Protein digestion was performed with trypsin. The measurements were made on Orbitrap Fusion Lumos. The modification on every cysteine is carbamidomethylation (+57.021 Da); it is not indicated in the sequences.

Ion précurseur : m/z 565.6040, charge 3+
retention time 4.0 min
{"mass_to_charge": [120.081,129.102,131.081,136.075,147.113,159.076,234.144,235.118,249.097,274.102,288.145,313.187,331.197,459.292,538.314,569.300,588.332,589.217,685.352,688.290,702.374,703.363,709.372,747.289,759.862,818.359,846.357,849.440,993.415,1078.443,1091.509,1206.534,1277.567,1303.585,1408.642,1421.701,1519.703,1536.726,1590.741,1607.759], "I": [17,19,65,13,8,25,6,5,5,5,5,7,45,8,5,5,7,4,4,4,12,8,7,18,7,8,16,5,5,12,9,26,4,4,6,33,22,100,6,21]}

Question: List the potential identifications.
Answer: SADSDRDVFNEKPSK 99%

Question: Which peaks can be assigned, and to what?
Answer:
* 120.081 = immonium F
* 129.102 = y1-H2O
* 131.081 = a2
* 147.113 = y1
* 159.076 = b2
* 234.144 = y2
* 274.102 = b3
* 313.187 = y3-H2O
* 331.197 = y3
* 459.292 = y4
* 588.332 = y5
* 685.352 = y6-NH3
* 702.374 = y6
* 747.289 = b7
* 759.862 = y13-H2O^2+
* 818.359 = a8
* 846.357 = b8
* 849.440 = y7
* 1421.701 = y12
* 1519.703 = y13-NH3
* 1536.726 = y13
* 1590.741 = y14-NH3
* 1607.759 = y14